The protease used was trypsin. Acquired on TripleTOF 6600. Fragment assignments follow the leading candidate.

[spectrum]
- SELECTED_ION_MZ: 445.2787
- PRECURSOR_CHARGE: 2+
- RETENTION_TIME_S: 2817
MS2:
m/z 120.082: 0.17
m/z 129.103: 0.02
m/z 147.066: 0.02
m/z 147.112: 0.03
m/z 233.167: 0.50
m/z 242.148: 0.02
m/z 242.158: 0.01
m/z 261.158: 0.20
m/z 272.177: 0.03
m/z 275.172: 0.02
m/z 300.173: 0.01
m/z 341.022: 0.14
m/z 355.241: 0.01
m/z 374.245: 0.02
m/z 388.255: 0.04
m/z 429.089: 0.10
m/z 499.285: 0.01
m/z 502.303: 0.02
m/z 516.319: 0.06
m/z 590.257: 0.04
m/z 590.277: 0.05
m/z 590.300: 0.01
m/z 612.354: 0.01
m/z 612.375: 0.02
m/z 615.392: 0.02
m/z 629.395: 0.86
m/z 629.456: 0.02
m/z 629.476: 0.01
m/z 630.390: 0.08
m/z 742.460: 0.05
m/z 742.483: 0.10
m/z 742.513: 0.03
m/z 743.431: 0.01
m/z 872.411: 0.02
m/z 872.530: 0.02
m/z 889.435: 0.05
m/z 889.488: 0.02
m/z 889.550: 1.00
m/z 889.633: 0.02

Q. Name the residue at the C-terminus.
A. Lysine, i.e. K.

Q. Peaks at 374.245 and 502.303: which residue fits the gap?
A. gap=128.058; residue=glutamine (Q); residue mass=128.059

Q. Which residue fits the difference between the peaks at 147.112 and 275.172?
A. Here the gap is 128.060, a match for glutamine (Q) with its residue mass of 128.059.

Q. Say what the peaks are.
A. 147.112 (y1 +K) | 275.172 (y2 +Q) | 388.255 (y3 +L) | 516.319 (y4 +Q) | 629.395 (y5 +L) | 742.483 (y6 +I) | 261.158 (b2 +FI) | 374.245 (b3 +L) | 502.303 (b4 +Q) | 615.392 (b5 +L) | 743.431 (b6 +Q) | 129.103 (y1-H2O) | 499.285 (y4-NH3) | 612.375 (y5-NH3) | 233.167 (a2) | 889.550 (parent) | 242.148 (internal-LQ) | 120.082 (Imm-F)

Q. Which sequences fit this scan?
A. FILQLQK, probability 99%

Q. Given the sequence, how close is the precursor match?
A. m/z (calc) = 445.2789; error = -0.5 ppm.